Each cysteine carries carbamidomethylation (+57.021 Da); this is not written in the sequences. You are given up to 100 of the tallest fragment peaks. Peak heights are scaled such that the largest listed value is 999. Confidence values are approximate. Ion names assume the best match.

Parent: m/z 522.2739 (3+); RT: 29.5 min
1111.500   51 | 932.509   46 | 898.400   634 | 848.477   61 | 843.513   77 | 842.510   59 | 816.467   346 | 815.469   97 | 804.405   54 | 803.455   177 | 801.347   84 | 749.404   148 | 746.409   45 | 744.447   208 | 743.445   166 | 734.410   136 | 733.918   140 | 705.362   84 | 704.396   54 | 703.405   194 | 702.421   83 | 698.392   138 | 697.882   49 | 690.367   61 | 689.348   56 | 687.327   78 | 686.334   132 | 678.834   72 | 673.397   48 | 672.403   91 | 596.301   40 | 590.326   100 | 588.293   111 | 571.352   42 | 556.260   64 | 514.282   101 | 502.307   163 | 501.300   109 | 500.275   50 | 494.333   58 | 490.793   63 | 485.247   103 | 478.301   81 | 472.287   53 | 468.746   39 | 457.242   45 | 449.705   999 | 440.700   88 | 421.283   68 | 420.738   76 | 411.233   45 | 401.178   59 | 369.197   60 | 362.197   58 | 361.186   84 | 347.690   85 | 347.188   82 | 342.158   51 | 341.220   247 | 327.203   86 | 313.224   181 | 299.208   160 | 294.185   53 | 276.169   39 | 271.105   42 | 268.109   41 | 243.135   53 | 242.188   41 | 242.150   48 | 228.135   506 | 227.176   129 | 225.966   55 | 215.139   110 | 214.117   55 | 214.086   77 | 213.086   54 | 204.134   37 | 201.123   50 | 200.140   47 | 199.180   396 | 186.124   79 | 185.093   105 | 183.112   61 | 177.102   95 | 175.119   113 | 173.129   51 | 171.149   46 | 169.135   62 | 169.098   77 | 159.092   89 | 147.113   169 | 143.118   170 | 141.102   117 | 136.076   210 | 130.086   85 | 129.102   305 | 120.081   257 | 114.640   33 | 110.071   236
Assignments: y1 175.119; y3 369.197; y7 801.347; y7++ 401.178; y8 898.400; y8++ 449.705; y11++ 556.260; b3 228.135; b4 341.220; y8-H2O++ 440.700; a3 200.140; a4 313.224; GGV internal 214.117; IGGV internal 327.203; imm. H 110.071
Suggested sequence: GGLIIGGVPDSTEHGR
Reliability: firm
PTMs: none | Monoisotopic mass: 1563.8005 Da | Share of listed intensity explained: 30% | Cleavages seen: 7 of 15 | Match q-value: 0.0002 | Measured neutral mass: 1563.800 Da | Residues the ladder does not order: G1-L3, G6-V8, D10-E13, H14-G15

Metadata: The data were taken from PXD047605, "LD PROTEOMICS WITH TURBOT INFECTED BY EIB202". The sample was sourced from Scophthalmus maximus. The enzyme used for digestion was trypsin. The mass spectrometer used was Q Exactive HF, with HCD as the fragmentation method.